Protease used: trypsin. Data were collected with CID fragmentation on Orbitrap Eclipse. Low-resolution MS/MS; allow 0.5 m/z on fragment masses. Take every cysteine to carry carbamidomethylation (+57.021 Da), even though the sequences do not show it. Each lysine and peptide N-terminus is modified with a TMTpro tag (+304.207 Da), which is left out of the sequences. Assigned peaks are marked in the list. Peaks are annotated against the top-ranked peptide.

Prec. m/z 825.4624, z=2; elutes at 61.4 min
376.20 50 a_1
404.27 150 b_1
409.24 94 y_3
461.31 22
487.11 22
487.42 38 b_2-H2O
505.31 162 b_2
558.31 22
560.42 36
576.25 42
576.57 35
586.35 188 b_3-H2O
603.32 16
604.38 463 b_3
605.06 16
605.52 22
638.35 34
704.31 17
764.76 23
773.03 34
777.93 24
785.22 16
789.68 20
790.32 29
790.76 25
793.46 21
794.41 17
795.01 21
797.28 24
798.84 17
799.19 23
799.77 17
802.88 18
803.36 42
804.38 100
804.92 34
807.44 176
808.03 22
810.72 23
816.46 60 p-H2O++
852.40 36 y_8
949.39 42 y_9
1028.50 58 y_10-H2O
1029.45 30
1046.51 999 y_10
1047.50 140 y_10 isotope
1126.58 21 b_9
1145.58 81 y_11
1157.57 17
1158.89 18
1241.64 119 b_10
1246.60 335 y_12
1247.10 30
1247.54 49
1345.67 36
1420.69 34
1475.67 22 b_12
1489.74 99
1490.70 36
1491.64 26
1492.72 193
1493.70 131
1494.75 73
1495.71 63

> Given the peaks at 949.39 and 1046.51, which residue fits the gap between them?
Spacing 97.12 -> proline (P), residue mass 97.05.

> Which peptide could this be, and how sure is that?
VTVPPGATVDYAR - 99%

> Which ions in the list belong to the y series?
y3, y8, y9, y10, y11 and y12.